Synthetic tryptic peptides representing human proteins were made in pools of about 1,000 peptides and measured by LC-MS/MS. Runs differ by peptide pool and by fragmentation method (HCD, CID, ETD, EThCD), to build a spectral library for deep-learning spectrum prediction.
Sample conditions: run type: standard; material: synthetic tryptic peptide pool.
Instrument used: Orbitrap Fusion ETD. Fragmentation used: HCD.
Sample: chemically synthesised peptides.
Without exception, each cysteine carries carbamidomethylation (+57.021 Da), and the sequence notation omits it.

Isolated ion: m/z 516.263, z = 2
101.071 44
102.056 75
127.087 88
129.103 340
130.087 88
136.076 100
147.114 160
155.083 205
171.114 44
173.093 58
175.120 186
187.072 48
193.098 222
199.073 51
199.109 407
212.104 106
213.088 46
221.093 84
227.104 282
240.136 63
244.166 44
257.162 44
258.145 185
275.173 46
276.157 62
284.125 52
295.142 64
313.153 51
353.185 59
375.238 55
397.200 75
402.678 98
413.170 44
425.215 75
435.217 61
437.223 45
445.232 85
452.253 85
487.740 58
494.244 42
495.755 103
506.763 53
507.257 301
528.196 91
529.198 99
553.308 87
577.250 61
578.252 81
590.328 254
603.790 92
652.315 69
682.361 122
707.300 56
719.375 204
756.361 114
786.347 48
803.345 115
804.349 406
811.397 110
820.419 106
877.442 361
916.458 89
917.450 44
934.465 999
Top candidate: PGGTESQSLR [confident, 99%]
Intensity explained: 40%
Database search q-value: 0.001
Observed mass: 1030.511 Da
Specificity: one end was not made by the enzyme
Residues whose order the peaks leave open: S6-Q7, S8-L9
Interpreted peaks: 175.120 -> y1; 375.238 -> y3; 590.328 -> y5; 719.375 -> y6; 820.419 -> y7; 877.442 -> y8; 934.465 -> y9; 155.083 -> b2; 212.104 -> b3; 313.153 -> b4; 916.458 -> y9-H2O; 295.142 -> b4-H2O; 127.087 -> a2; 507.257 -> parent-H2O++; 101.071 -> immonium Q; 102.056 -> immonium E; 917.450 -> y9-H2O iso1